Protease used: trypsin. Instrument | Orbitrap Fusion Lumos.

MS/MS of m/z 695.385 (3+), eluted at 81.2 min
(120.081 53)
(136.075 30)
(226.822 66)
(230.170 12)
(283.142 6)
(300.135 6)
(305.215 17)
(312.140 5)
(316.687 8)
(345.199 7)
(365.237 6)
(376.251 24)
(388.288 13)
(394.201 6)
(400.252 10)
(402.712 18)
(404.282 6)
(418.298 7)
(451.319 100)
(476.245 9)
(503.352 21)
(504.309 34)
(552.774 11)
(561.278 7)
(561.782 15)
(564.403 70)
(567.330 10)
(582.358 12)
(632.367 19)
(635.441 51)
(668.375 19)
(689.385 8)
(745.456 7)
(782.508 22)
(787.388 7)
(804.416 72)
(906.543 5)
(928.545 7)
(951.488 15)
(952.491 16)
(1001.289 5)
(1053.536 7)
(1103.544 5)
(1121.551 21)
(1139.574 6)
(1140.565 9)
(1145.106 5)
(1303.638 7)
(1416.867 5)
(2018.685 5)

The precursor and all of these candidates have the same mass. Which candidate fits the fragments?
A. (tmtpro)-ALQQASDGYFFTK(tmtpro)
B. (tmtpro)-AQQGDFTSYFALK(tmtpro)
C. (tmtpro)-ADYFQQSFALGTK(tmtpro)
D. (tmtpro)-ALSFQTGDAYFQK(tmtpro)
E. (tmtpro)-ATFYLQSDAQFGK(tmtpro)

(tmtpro)-AQQGDFTSYFALK(tmtpro) (B). The counts of b and y ions that match are 3 for A, 12 for B, 2 for C, 2 for D and 3 for E.

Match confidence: 0.90
Explained peaks: y1 (451.319), y2 (564.403), y3 (635.441), y4 (782.508), y7++ (567.330), b1 (376.251), b2 (504.309), b3 (632.367), b4 (689.385), b5 (804.416), b6 (951.488), b8 (1139.574), y5-NH3 (928.545), b5-NH3 (787.388), b8-H2O (1121.551), imm(F) (120.081), imm(Y) (136.075), whole tag (305.215), b6 M+1 (952.491)